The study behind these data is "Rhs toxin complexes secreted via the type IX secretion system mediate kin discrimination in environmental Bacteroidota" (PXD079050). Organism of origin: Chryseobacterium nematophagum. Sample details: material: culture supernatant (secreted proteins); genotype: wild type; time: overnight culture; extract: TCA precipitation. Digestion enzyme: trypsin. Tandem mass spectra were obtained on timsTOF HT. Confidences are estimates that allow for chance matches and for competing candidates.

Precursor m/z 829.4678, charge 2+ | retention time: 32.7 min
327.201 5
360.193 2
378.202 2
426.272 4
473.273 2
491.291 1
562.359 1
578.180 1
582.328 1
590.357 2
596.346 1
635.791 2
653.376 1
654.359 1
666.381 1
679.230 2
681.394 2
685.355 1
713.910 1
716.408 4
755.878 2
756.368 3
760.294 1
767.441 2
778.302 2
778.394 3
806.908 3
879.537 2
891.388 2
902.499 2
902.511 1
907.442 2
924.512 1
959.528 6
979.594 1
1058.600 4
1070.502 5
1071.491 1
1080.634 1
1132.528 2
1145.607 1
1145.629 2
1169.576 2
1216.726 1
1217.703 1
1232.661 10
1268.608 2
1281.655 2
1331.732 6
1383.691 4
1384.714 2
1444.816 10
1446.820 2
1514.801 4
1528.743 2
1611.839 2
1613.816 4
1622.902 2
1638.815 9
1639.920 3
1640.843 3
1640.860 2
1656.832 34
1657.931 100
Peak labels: 716.41 (y7), 902.51 (y9 +SV), 959.53 (y10 +G), 1058.60 (y11 +V), 1145.63 (y12 +S), 1232.66 (y13 +S), 1331.73 (y14 +V), 1444.82 (y15 +L), 327.20 (b3 +NVL), 426.27 (b4 +V), 713.91 (y15-H2O^2), 582.33 (b6-H2O), 681.39 (b7-H2O), 924.51 (b10-H2O), 1657.93 (precursor)
Proposed sequence: NVLVSSVGSVGGGRIQ[Deamidated]K (prob. 0.70); or NVLVSSVGSVGGGR[Deamidated]IQK (prob. 0.15)
The peaks do not settle the modification site.